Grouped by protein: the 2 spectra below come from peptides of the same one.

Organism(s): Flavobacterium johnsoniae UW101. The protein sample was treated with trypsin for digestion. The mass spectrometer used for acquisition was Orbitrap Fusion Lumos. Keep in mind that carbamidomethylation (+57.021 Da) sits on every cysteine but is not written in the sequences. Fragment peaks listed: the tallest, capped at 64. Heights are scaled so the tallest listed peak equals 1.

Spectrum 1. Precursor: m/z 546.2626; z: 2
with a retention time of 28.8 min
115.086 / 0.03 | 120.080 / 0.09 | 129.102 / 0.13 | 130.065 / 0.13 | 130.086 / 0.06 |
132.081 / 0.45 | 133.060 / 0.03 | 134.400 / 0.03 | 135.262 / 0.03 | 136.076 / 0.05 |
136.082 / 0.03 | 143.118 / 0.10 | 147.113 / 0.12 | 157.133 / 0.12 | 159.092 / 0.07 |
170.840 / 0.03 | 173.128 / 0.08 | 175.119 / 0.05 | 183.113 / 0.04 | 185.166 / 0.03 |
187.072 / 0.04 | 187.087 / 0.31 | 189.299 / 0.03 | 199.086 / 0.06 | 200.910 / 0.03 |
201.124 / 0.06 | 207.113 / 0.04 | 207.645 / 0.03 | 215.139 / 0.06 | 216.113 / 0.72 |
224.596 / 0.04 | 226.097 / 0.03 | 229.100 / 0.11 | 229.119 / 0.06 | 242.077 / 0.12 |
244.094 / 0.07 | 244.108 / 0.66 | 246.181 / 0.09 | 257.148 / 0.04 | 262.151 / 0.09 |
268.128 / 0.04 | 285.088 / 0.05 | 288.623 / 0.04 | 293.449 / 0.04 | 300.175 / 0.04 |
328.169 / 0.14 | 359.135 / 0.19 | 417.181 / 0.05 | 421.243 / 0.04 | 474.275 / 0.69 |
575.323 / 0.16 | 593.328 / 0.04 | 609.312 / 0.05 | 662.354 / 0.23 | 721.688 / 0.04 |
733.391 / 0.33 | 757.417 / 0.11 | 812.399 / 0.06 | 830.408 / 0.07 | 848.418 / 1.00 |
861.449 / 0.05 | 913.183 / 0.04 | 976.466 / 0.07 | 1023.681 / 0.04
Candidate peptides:
1. GWDASTPMVK (prob. 99%)
Ions assigned:
115.086 / 0.03 <n/a> | 120.080 / 0.09 <n/a> | 129.102 / 0.13 <y1-18> | 130.065 / 0.13 <n/a> | 130.086 / 0.06 <y1-17> |
132.081 / 0.45 <n/a> | 133.060 / 0.03 <n/a> | 134.400 / 0.03 <n/a> | 135.262 / 0.03 <n/a> | 136.076 / 0.05 <n/a> |
136.082 / 0.03 <n/a> | 143.118 / 0.10 <n/a> | 147.113 / 0.12 <y1> | 157.133 / 0.12 <n/a> | 159.092 / 0.07 <immonium W> |
170.840 / 0.03 <n/a> | 173.128 / 0.08 <n/a> | 175.119 / 0.05 <n/a> | 183.113 / 0.04 <n/a> | 185.166 / 0.03 <n/a> |
187.072 / 0.04 <internal-DA> | 187.087 / 0.31 <n/a> | 189.299 / 0.03 <n/a> | 199.086 / 0.06 <n/a> | 200.910 / 0.03 <n/a> |
201.124 / 0.06 <n/a> | 207.113 / 0.04 <n/a> | 207.645 / 0.03 <n/a> | 215.139 / 0.06 <n/a> | 216.113 / 0.72 <a2> |
224.596 / 0.04 <n/a> | 226.097 / 0.03 <b2-18> | 229.100 / 0.11 <internal-PM> | 229.119 / 0.06 <n/a> | 242.077 / 0.12 <n/a> |
244.094 / 0.07 <n/a> | 244.108 / 0.66 <b2> | 246.181 / 0.09 <y2> | 257.148 / 0.04 <n/a> | 262.151 / 0.09 <n/a> |
268.128 / 0.04 <n/a> | 285.088 / 0.05 <n/a> | 288.623 / 0.04 <n/a> | 293.449 / 0.04 <n/a> | 300.175 / 0.04 <n/a> |
328.169 / 0.14 <internal-PMV> | 359.135 / 0.19 <b3> | 417.181 / 0.05 <internal-STPM> | 421.243 / 0.04 <n/a> | 474.275 / 0.69 <y4> |
575.323 / 0.16 <y5> | 593.328 / 0.04 <n/a> | 609.312 / 0.05 <n/a> | 662.354 / 0.23 <y6> | 721.688 / 0.04 <n/a> |
733.391 / 0.33 <y7> | 757.417 / 0.11 <n/a> | 812.399 / 0.06 <n/a> | 830.408 / 0.07 <y8-18> | 848.418 / 1.00 <y8> |
861.449 / 0.05 <n/a> | 913.183 / 0.04 <n/a> | 976.466 / 0.07 <n/a> | 1023.681 / 0.04 <n/a>

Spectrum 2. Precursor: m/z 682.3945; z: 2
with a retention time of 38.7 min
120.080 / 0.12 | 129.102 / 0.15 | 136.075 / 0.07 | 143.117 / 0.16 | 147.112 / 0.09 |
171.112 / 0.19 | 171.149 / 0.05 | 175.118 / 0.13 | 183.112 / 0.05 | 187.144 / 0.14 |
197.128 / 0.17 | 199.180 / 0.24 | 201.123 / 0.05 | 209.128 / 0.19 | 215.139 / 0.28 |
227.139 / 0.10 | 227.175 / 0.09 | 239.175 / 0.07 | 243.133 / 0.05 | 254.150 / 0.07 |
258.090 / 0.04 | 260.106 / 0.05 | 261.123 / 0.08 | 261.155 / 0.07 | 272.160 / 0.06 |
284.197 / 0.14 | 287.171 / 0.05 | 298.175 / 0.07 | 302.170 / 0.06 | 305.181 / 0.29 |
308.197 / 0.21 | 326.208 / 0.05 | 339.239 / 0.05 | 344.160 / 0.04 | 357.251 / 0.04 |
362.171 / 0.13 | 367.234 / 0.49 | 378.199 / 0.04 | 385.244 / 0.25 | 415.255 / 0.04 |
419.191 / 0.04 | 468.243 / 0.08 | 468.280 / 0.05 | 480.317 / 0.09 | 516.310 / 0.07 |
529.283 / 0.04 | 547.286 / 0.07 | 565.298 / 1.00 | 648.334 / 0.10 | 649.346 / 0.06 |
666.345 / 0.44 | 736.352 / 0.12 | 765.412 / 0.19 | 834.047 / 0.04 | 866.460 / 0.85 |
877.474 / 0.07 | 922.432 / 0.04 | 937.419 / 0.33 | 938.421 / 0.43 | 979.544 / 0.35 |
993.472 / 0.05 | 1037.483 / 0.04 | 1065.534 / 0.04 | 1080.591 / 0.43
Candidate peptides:
1. GLITITVTPYTGK (prob. 99%)
Ions assigned:
120.080 / 0.12 <n/a> | 129.102 / 0.15 <y1-18> | 136.075 / 0.07 <immonium Y> | 143.117 / 0.16 <a2> | 147.112 / 0.09 <y1> |
171.112 / 0.19 <b2> | 171.149 / 0.05 <n/a> | 175.118 / 0.13 <n/a> | 183.112 / 0.05 <internal-TV-18> | 187.144 / 0.14 <internal-IT-28> |
197.128 / 0.17 <internal-IT-18> | 199.180 / 0.24 <internal-LI-28> | 201.123 / 0.05 <internal-TV> | 209.128 / 0.19 <n/a> | 215.139 / 0.28 <internal-IT> |
227.139 / 0.10 <n/a> | 227.175 / 0.09 <internal-LI> | 239.175 / 0.07 <n/a> | 243.133 / 0.05 <n/a> | 254.150 / 0.07 <n/a> |
258.090 / 0.04 <n/a> | 260.106 / 0.05 <n/a> | 261.123 / 0.08 <internal-PY> | 261.155 / 0.07 <n/a> | 272.160 / 0.06 <n/a> |
284.197 / 0.14 <b3> | 287.171 / 0.05 <y3-18> | 298.175 / 0.07 <internal-VTP> | 302.170 / 0.06 <internal-TVT> | 305.181 / 0.29 <y3> |
308.197 / 0.21 <n/a> | 326.208 / 0.05 <n/a> | 339.239 / 0.05 <n/a> | 344.160 / 0.04 <internal-TPY-18> | 357.251 / 0.04 <a4> |
362.171 / 0.13 <internal-TPY> | 367.234 / 0.49 <b4-18> | 378.199 / 0.04 <n/a> | 385.244 / 0.25 <b4> | 415.255 / 0.04 <internal-TITV> |
419.191 / 0.04 <internal-PYTG> | 468.243 / 0.08 <y4> | 468.280 / 0.05 <n/a> | 480.317 / 0.09 <b5-18> | 516.310 / 0.07 <n/a> |
529.283 / 0.04 <n/a> | 547.286 / 0.07 <y5-18> | 565.298 / 1.00 <y5> | 648.334 / 0.10 <y6-18> | 649.346 / 0.06 <n/a> |
666.345 / 0.44 <y6> | 736.352 / 0.12 <n/a> | 765.412 / 0.19 <y7> | 834.047 / 0.04 <n/a> | 866.460 / 0.85 <y8> |
877.474 / 0.07 <n/a> | 922.432 / 0.04 <n/a> | 937.419 / 0.33 <n/a> | 938.421 / 0.43 <n/a> | 979.544 / 0.35 <y9> |
993.472 / 0.05 <n/a> | 1037.483 / 0.04 <n/a> | 1065.534 / 0.04 <n/a> | 1080.591 / 0.43 <y10>

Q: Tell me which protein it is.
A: Hypothetical lipoprotein (Fjoh_1407, A5FK33).

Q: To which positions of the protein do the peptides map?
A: GLITITVTPYTGK (145-157), GWDASTPMVK (286-295).

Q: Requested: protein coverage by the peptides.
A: The peptides include 23 of the 366 residues of the protein (6%).